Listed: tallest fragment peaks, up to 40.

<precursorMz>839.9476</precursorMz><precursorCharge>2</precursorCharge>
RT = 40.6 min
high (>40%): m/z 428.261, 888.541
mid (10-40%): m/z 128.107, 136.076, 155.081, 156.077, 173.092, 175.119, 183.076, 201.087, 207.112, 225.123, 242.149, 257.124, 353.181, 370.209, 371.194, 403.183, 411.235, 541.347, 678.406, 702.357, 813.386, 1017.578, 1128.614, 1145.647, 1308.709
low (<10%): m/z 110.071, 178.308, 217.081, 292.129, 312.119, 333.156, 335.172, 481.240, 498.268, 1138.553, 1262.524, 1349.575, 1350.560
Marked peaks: 175.119 [y1 +R]; 428.261 [y4 +PGV]; 541.347 [y5 +L]; 678.406 [y6 +H]; 888.541 [y8 +PI]; 1017.578 [y9 +E]; 1145.647 [y10 +Q]; 1308.709 [y11 +Y]; 371.194 [b3 +(ac)-LSQ]; 1138.553 [b9]; 411.235 [y4-NH3]; 1128.614 [y10-NH3]; 225.123 [b2-H2O]; 353.181 [b3-H2O]; 128.107 [a1]; 155.081 [internal-PG]; 292.129 [internal-QY]; 110.071 [H immonium]; 136.076 [Y immonium]
First choice: (ac)-LSQYQEPIHLPGVR
Match confidence: 0.45
Not ruled out: (ac)-LSQYQEPLHLPGVR [0.45]
I/L variants: identical fragment masses.
Observed mass: 1677.881 Da

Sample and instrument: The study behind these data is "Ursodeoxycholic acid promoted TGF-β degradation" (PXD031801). Sample source (organism): Mus musculus. Recorded for this sample: strain: HEK293T; material: immunoprecipitate from cells. Proteolysis was carried out with trypsin. Instrument and fragmentation method: Orbitrap Fusion Lumos, HCD.